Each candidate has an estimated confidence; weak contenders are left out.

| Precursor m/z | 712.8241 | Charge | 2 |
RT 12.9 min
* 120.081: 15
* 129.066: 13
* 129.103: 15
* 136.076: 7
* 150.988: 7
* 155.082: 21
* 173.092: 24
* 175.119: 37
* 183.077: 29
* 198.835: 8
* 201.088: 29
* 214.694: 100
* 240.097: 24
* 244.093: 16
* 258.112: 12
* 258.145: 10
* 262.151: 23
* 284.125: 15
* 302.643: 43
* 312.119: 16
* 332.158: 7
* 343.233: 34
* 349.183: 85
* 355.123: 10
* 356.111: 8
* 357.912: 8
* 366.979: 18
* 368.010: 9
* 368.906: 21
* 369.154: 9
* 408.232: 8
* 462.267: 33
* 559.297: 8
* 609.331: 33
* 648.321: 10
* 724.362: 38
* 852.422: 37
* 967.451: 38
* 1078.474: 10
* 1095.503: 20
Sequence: EAEQDQDFLSSR [99%]
Mods: none
Elemental formula: C58H89N17O25
Calculated mass: 1423.6216 Da
Intensity explained: 54%
Cleavages seen: 10 of 11
Protein match: Symplekin (LOC100836703, I1GQU7)
Protein positions: 723-734
Organism: Brachypodium distachyon
Measured neutral mass: 1423.634 Da
Peak identities:
mz,ion
349.183,y(3)
724.362,y(6)
967.451,y(8)
175.119,y(1)
852.422,y(7)
462.267,y(4)
609.331,y(5)
201.088,b(2)
183.077,b(2)-H2O
173.092,a(2)
262.151,y(2)
1095.503,y(9)
244.093,int QD
312.119,b(3)-H2O
120.081,immonium F
1078.474,y(9)-NH3
332.158,y(3)-NH3

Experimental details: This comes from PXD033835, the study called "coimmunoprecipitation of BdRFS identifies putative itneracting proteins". The sample comes from Brachypodium distachyon. Conditions of this sample: material: leaf; health: healthy; extract: co-immunoprecipitation eluate, in-gel trypsin digest. Cleaved with trypsin. Acquired on Q Exactive HF with HCD.